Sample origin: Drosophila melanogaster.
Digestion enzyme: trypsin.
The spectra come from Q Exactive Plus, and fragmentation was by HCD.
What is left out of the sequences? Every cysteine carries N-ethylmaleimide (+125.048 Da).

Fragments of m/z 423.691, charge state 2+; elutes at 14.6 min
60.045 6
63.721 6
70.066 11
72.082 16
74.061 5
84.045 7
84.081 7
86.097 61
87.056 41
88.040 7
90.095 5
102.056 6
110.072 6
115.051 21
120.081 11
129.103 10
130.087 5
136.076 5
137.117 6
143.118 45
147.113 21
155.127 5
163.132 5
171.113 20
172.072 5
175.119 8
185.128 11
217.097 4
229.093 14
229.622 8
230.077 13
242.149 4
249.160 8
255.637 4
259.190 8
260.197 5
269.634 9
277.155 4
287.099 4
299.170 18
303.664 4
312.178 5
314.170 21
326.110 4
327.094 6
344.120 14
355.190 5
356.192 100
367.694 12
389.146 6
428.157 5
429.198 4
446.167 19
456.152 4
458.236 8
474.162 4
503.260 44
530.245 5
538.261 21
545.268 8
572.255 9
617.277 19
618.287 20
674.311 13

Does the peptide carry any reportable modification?
Yes, modified as follows: a heavy SILAC label on R9.

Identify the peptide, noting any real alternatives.
GGNDFGGGR[+10.0083]
Est. probability: 99%

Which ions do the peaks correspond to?
a2 = 87.056, D immonium = 88.040, b2 = 115.051, F immonium = 120.081, int. GGG = 172.072, y1 = 185.128, b3 = 229.093, y2 = 242.149, int. GND = 287.099, y3 = 299.170, b4-H2O = 326.110, b4-NH3 = 327.094, b4 = 344.120, y4 = 356.192, b5-NH3 = 474.162, y5 = 503.260, y6 = 618.287

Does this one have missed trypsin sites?
Missed cleavages: none.